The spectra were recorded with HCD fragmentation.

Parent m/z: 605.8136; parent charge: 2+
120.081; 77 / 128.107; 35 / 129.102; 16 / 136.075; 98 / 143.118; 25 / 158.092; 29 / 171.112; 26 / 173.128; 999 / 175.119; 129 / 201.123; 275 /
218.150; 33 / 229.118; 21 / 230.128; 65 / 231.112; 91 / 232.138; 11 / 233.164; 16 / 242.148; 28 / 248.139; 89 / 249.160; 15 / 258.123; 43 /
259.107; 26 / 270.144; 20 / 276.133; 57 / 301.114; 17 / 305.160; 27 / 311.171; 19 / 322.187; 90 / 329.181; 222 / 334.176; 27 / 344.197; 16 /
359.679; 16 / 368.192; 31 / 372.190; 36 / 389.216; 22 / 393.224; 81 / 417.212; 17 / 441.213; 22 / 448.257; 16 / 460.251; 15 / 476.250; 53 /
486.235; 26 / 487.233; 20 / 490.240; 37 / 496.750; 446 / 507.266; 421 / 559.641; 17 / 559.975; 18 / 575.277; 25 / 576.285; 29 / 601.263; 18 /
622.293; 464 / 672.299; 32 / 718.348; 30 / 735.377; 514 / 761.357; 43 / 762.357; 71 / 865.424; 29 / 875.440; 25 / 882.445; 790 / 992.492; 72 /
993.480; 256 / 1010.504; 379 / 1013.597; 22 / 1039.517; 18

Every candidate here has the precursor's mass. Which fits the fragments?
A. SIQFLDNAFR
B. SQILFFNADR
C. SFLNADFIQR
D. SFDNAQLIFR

SIQFLDNAFR (A).

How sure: 99%
Fragment annotation: y1 at 175.119, y2 at 322.187, y3 at 393.224, y4 at 507.266, y5 at 622.293, y6 at 735.377, y6++ at 368.192, y7 at 882.445, y8 at 1010.504, b2 at 201.123, b3 at 329.181, b4 at 476.250, y1-NH3 at 158.092, y2-NH3 at 305.160, y4-NH3 at 490.240, y6-NH3 at 718.348, y6-NH3++ at 359.679, y7-NH3 at 865.424, y8-H2O at 992.492, y8-NH3 at 993.480, y8-H2O++ at 496.750, b3-H2O at 311.171, a2 at 173.128, a4 at 448.257, int LD at 229.118, int IQ at 242.148, int QF-CO at 248.139, int QF at 276.133, int DNA at 301.114, int IQF at 389.216, imm. F at 120.081